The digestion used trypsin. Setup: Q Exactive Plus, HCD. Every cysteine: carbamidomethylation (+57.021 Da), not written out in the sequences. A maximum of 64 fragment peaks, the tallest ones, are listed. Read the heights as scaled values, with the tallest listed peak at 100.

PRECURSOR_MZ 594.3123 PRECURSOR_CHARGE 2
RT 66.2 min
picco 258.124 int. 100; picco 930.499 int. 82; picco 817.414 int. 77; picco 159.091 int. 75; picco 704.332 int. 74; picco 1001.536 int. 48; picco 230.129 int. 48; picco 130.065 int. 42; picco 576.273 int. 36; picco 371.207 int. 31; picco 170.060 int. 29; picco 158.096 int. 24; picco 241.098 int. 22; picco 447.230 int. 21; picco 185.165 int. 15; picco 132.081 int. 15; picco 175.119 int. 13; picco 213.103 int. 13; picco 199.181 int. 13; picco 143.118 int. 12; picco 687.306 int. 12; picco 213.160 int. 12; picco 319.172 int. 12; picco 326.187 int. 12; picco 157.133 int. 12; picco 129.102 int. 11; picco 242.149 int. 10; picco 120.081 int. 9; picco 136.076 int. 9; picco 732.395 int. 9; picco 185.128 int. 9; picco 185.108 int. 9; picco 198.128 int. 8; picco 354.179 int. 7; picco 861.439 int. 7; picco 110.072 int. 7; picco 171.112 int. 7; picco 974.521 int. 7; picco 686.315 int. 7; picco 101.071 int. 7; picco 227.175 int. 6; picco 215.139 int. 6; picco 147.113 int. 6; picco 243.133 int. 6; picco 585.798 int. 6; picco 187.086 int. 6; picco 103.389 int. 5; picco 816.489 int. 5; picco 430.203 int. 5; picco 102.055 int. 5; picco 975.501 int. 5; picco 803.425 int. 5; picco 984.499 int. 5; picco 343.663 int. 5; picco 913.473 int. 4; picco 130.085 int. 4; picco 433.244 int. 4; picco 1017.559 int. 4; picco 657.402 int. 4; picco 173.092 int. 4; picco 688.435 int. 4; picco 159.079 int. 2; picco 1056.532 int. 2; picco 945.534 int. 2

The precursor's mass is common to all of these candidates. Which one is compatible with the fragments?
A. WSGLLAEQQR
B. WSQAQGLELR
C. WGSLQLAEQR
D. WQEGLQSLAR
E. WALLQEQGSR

Answer: E

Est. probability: 0.99
Peak assignments: y1 (175.119), y3 (319.172), y4 (447.230), y5 (576.273), y6 (704.332), y7 (817.414), y8 (930.499), y9 (1001.536), b2 (258.124), b3 (371.207), y4-NH3 (430.203), y6-H2O (686.315), y6-NH3 (687.306), y6-H2O^2 (343.663), y8-NH3 (913.473), a2 (230.129), precursor-NH3^2 (585.798), int(AL-CO) (157.133), int(AL) (185.128), int(LL-CO) (199.181), int(LL) (227.175), int(LQ) (242.149), Q immonium (101.071), E immonium (102.055), W immonium (159.091)